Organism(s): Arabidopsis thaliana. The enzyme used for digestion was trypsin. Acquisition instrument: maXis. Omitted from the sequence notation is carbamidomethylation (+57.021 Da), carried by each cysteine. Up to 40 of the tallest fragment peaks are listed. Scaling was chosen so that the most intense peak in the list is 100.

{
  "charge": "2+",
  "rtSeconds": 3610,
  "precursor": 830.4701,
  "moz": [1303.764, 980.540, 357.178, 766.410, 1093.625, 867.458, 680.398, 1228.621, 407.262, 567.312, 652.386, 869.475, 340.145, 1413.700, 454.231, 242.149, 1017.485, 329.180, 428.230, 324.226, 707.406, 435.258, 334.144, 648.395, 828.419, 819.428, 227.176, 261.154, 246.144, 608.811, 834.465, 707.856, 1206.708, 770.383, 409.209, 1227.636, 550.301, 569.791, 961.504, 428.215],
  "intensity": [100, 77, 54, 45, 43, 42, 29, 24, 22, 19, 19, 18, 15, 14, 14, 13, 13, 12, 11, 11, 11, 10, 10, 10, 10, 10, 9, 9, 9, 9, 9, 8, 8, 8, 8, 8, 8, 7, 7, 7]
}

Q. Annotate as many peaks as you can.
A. 261.154 -> y_2, 766.410 -> y_7, 867.458 -> y_8, 980.540 -> y_9, 1093.625 -> y_10, 1206.708 -> y_11, 1303.764 -> y_12, 652.386 -> y_12++, 357.178 -> b_3, 454.231 -> b_4, 567.312 -> b_5, 680.398 -> b_6, 707.406 -> y_13-H2O++, 329.180 -> a_3, 227.176 -> internal-II, 324.226 -> internal-PII

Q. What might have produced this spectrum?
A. LDQPIILTGFSTLNK, probability 0.99

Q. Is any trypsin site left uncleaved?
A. Missed sites: 0.